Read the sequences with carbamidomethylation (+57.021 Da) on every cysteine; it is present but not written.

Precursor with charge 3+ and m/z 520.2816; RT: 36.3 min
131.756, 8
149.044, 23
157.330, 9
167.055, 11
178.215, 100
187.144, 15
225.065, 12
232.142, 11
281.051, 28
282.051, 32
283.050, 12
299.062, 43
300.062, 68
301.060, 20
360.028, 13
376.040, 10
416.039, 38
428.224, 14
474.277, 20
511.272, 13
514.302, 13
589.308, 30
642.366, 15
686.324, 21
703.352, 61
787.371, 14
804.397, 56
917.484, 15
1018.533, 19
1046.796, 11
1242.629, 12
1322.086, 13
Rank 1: ANK[GG]ITITNDK[GG]GR
Match confidence: 90%
Calculated monoisotopic mass: 1557.8223 Da
Precursor error: +0.4 ppm
Share of listed intensity explained: 35%
Bond coverage: 8 of 11
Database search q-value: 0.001
Observed mass: 1557.823 Da
Order taken from the database: A1-K3, G11-R12
Fragment assignments:
232.142 → y(2)
474.277 → y(3)
589.308 → y(4)
703.352 → y(5)
804.397 → y(6)
917.484 → y(7)
1018.533 → y(8)
428.224 → b(3)
642.366 → b(5)
686.324 → y(5)-17
787.371 → y(6)-17

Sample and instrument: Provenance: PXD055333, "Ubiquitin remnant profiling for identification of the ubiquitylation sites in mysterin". Species: Homo sapiens. Conditions of this sample: strain: HEK293T; material: cells; genotype: mysterin RING finger and ATPase mutant (H4014N/K2426A/K2775A) overexpression; extract: K-ε-GG ubiquitin remnant peptide enrichment. The peptides come from proteins digested with trypsin. Recorded with HCD fragmentation (instrument: Orbitrap Fusion Lumos).